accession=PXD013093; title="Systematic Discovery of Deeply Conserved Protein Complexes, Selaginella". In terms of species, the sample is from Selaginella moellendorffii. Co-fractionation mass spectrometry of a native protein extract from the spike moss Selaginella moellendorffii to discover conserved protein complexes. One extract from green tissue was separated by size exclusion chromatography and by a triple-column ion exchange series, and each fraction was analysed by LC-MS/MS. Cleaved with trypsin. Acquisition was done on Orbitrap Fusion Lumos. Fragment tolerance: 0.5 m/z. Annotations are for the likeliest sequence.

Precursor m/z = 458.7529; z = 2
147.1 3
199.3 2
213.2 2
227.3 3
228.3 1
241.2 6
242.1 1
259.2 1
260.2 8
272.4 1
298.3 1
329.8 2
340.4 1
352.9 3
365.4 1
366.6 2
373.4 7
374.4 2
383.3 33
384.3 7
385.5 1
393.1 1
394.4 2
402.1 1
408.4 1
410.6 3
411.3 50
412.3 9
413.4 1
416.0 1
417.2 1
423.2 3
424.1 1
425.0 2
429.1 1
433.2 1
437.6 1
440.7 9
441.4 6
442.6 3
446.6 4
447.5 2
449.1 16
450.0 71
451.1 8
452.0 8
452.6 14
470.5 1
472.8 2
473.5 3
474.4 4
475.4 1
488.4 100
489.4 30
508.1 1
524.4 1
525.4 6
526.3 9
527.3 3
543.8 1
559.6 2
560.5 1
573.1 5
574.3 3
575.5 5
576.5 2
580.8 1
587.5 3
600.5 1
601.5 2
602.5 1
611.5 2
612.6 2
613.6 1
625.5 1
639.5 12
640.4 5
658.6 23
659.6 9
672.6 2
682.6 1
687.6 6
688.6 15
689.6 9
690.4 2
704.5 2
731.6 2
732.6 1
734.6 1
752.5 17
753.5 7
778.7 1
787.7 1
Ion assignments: {"y1": 147.1, "b2-18": 241.2, "y2": 260.2, "y3": 373.4, "y3 isotope": 374.4, "b4-18": 411.3, "b4-18 isotope": 412.3, "prec-18^2": 450.0, "y4": 488.4, "y4 isotope": 489.4, "b5-18": 526.3, "b5-18 isotope": 527.3, "y5": 601.5, "b6-18": 639.5, "y6": 658.6, "y6 isotope": 659.6, "b7-18": 752.5, "b7-18 isotope": 753.5}
Peptide call: EEGIDLLK (0.99)
Modifications: none | Elemental formula: C40H69N9O15 | Precursor error: -0.1 ppm | Cleavages seen: 6 of 7 | Measured neutral mass: 915.491 Da